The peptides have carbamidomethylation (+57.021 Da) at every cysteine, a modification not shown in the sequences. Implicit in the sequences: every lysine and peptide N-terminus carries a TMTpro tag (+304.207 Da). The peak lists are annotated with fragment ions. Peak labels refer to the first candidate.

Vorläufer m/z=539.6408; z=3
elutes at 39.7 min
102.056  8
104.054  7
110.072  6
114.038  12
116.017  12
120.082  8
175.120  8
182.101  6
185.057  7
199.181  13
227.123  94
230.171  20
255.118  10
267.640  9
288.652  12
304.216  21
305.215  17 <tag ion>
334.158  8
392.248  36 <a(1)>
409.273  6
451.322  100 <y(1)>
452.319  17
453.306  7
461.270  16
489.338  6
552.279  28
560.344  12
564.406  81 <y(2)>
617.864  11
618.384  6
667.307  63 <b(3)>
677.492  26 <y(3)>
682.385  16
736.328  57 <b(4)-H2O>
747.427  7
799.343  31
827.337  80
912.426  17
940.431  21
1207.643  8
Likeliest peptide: DSCSWLLK
Reliability: strong, 95%
Modifications: only the fixed ones | Molecular formula: C60[13C]14H119N13[15N]4O20S | Precursor mass error: +7.2 ppm | Intensity explained: 41% | Bond coverage: 4 of 7 | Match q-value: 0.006 | Organism: Mus musculus | Neutral mass: 1615.901 Da | Order not fixed by the main ion series: D1-C3, S4-W5

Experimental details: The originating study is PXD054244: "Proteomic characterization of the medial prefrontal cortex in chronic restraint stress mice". The sample under study is from Mus musculus. Experimental condition: material: medial prefrontal cortex. Proteins were cut into peptides with trypsin. Acquisition was done on Orbitrap Fusion Lumos.